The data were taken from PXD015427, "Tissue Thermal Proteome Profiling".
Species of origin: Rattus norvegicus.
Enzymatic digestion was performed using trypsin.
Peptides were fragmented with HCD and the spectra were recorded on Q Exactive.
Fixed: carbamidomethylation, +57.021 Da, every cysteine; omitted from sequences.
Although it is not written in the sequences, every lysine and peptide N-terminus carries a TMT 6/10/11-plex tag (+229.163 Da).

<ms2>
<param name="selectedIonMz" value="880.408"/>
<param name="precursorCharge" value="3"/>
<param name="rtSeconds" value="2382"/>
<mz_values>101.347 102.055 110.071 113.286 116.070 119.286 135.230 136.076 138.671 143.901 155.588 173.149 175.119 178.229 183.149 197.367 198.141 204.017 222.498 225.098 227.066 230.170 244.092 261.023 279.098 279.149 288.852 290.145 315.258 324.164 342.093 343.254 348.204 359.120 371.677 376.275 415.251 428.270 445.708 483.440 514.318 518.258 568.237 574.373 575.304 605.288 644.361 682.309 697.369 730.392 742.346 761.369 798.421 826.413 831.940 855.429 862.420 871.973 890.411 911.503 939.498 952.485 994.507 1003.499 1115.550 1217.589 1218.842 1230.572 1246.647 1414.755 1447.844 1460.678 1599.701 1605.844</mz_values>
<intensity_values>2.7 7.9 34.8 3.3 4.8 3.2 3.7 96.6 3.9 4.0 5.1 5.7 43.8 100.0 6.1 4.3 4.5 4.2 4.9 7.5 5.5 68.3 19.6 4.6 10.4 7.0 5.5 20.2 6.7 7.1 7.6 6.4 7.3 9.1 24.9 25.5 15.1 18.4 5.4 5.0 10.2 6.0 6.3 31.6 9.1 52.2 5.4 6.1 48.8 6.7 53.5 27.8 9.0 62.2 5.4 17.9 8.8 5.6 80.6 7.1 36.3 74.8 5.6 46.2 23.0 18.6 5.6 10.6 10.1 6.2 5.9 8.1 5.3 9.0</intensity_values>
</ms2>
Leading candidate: PTM[Oxidation]ADELYDQDYPIHSVEDR, high
Matched intensity: 71%
Cleavages seen: 14 of 19
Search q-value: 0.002
Annotated peaks:
mz,ion
136.076,imm Y
890.411,b6
952.485,y8
230.170,cleaved tag
826.413,b6-64
742.346,y6
605.288,y5
697.369,b5-64
1003.499,b7
175.119,y1
939.498,b7-64
110.071,imm H
761.369,b5
371.677,y6^2
1115.550,y9
290.145,y2
244.092,int DQ
1217.589,b9-64
428.270,b2
855.429,y7
1230.572,y10
279.098,int YD
575.304,b3
359.120,int DQD
862.420,a6
1460.678,b11-64
102.055,imm E
225.098,int HS
348.204,int PIH
324.164,int HSV
518.258,y4